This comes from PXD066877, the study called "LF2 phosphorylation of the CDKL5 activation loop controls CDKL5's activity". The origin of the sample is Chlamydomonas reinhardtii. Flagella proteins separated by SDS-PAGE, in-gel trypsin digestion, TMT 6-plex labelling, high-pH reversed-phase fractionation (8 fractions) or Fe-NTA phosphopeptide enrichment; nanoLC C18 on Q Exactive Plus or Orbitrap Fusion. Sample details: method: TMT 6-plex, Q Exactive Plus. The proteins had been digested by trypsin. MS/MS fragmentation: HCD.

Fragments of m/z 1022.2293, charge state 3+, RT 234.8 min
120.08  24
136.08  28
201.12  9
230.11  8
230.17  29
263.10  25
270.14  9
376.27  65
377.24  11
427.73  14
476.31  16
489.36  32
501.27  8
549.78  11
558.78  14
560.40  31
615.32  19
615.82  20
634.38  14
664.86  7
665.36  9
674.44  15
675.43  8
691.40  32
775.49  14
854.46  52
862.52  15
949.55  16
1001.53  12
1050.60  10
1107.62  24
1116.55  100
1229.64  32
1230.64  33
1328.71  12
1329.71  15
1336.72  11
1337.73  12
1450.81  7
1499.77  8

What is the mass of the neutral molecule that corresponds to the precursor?
3063.666 Da, obtained as 3 × (m/z − 1.00728).

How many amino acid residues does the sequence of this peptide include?
A total of 25 residues.

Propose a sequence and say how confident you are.
[TMT6plex]-FVGTGYFDLVSTVITQGTSSTNALK[TMT6plex]
Confidence: very strong

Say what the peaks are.
| m/z | ion |
|---|---|
| 376.27 | y(1) |
| 489.36 | y(2) |
| 560.40 | y(3) |
| 674.44 | y(4) |
| 775.49 | y(5) |
| 862.52 | y(6) |
| 949.55 | y(7) |
| 1050.60 | y(8) |
| 1107.62 | y(9) |
| 1336.72 | y(11) |
| 377.24 | b(1) |
| 476.31 | b(2) |
| 634.38 | b(4) |
| 691.40 | b(5) |
| 854.46 | b(6) |
| 1001.53 | b(7) |
| 1116.55 | b(8) |
| 1229.64 | b(9) |
| 1328.71 | b(10) |
| 201.12 | int(TV) |
| 230.11 | int(TQ) |
| 263.10 | int(FD) |
| 120.08 | Imm-F |
| 136.08 | Imm-Y |
| 230.17 | cleaved tag |
| 1230.64 | b(9) 13C |
| 1329.71 | b(10) 13C |
| 1337.73 | y(11) 13C |